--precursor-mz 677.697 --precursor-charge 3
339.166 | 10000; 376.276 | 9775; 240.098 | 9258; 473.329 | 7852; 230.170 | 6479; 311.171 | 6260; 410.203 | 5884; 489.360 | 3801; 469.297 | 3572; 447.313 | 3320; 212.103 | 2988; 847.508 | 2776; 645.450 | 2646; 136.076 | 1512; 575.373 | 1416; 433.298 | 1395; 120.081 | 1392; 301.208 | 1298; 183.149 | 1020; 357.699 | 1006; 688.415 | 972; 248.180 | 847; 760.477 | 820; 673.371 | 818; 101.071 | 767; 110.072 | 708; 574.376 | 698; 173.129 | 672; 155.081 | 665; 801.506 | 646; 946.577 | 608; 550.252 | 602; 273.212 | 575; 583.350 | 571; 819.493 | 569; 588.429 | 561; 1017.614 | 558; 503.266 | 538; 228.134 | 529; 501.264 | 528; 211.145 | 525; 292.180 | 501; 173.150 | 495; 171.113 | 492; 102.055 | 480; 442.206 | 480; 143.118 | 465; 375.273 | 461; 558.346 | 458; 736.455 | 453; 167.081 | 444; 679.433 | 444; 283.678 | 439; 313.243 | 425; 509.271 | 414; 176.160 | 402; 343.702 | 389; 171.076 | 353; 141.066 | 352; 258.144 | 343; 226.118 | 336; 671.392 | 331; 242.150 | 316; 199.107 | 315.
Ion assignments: 376.276 (y1) | 473.329 (y2) | 574.376 (y3) | 688.415 (y4) | 801.506 (y5) | 442.206 (b5^2) | 671.392 (y4-17) | 583.350 (b3-98) | 292.180 (b3-98^2) | 357.699 (b4-98^2) | 550.252 (b7-18^2) | 101.071 (immonium Q) | 120.081 (immonium F) | 230.170 (whole tag)
Putative peptide: [+229.1629]-RQS[+79.9663]MAFSILNTPK[+229.1629]
Match probability: 0.95
Close rivals: -
Mods: a TMT 6/10/11-plex tag on the N-terminus, phosphorylation on S3 and a TMT 6/10/11-plex tag on K13; Chemical formula: C81[13C]8H150N21[15N]2O26PS; Backbone bonds with an ion: 6 of 12; Protein's organism: Homo sapiens; Measured neutral mass: 2030.069 Da; Order not shown by the fragments: R1-A5, F6-I8

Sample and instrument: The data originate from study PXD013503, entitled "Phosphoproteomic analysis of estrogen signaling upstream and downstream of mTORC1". Organism of origin: Homo sapiens. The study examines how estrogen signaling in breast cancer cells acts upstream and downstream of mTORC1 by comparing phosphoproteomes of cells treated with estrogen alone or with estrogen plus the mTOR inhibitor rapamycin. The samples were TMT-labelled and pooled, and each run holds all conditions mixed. Conditions of this sample: strain: MCF-7; material: cells; mixed conditions: estrogen; estrogen plus rapamycin. The spectra were recorded on Q Exactive.